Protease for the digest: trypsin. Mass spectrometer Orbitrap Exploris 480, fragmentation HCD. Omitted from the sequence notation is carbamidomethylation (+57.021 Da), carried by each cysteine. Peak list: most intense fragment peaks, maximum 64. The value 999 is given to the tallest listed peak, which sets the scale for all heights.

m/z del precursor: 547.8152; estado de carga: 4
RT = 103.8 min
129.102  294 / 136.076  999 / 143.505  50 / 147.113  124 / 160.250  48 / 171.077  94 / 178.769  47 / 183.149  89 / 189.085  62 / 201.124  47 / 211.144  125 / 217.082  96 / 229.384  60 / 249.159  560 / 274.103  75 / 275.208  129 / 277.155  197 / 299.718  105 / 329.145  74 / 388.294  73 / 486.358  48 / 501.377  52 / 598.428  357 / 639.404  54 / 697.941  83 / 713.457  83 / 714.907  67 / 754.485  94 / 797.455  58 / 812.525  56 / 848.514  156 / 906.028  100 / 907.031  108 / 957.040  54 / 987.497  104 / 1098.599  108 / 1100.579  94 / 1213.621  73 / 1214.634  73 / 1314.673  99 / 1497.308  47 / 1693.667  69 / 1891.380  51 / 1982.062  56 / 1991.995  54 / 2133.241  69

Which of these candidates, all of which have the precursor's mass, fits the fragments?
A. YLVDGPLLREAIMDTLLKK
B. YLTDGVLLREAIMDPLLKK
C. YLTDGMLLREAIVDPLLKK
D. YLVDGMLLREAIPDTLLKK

C
How many b and y ions does each candidate match? 6 for A, 10 for B, 13 for C and 6 for D.

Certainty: 99%
Peak labels: 129.102 (y1-18), 136.076 (Imm-Y), 147.113 (y1), 183.149 (internal PL-28), 189.085 (internal TD-28), 211.144 (internal PL), 217.082 (internal TD), 249.159 (a2), 274.103 (internal TDG), 275.208 (y2), 277.155 (b2), 299.718 (y5^2), 388.294 (y3), 501.377 (y4), 598.428 (y5), 697.941 (y12^2), 713.457 (y6), 754.485 (y13^2), 812.525 (y7), 848.514 (y15^2), 906.028 (y16^2)